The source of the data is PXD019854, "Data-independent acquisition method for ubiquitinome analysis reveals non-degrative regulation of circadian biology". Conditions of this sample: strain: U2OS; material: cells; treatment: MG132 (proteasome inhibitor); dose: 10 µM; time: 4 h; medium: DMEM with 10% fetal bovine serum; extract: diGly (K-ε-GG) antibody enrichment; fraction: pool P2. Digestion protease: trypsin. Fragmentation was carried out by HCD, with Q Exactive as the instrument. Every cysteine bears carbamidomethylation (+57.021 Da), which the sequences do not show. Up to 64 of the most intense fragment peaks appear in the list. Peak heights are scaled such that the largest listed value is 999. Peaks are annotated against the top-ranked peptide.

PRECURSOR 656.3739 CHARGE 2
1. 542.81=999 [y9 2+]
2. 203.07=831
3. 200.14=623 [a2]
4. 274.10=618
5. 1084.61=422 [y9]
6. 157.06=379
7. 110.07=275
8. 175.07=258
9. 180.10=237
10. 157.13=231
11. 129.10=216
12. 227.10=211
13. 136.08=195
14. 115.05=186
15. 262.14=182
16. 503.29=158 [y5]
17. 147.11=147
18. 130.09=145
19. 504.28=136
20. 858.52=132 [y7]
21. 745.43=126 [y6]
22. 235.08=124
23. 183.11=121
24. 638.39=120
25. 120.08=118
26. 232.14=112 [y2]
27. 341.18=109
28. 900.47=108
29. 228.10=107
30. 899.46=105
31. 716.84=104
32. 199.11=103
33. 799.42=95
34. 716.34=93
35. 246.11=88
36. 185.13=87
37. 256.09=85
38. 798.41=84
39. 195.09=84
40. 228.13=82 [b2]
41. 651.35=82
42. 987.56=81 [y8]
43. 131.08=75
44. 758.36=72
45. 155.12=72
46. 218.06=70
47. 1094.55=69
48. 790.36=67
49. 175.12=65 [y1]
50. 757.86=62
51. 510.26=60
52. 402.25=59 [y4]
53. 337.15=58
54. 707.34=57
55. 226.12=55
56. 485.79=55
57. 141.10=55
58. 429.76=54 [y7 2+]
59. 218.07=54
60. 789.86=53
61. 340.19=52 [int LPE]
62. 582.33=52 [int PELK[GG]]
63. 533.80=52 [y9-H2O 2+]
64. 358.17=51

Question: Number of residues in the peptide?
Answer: 11 residues in total.

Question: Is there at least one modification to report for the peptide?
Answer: Yes, namely a diglycine remnant of ubiquitin on K6.

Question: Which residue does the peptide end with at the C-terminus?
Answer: It is arginine (R).

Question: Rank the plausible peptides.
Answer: NLPELK[GG]TAVGR (99%)

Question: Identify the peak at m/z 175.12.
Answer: Peak m/z 175.12 -> y1: the last residue (R), charge 1+.

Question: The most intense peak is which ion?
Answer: The signal at m/z 542.81 corresponds to y9 2+, namely the last 9 residues (PELKTAVGR), charge 2+.

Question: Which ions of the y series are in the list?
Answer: y1, y2, y4, y5, y6, y7, y8 and y9.